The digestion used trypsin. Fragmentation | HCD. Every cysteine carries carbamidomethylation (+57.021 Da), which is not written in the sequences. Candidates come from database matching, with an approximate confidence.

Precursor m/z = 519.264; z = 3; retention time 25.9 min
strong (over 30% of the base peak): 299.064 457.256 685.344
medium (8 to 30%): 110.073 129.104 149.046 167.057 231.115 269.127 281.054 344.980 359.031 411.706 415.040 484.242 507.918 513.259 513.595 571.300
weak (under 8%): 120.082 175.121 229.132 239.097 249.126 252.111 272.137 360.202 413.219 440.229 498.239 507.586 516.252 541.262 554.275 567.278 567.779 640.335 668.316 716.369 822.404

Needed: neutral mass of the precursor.
First m/z − 1.00728, then × 3: 1554.770 Da.

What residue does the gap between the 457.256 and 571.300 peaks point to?
Peak-to-peak difference 114.044; matches asparagine (N), residue mass 114.043.

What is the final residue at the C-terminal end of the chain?
Residue: arginine (R).

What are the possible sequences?
EFKESLHNNPANR
Estimated probability: 99%

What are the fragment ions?
110.073,Imm-H
120.082,Imm-F
175.121,y1
229.132,y4 2+
249.126,a2
252.111,internal HN
272.137,y2-NH3
360.202,y3
411.706,y7 2+
440.229,y4-NH3
457.256,y4
484.242,b8-H2O 2+
513.259,precursor-H2O 3+
513.595,precursor-H2O 3+ M+1
516.252,b4-H2O
541.262,b9-H2O 2+
554.275,y5-NH3
567.278,y10-H2O 2+
567.779,y10-NH3 2+
571.300,y5
640.335,y11 2+
668.316,y6-NH3
685.344,y6
716.369,b6-H2O
822.404,y7

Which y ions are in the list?
y1, y3, y4, y5, y6, y7 and y11.

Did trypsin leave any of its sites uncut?
1: after K3.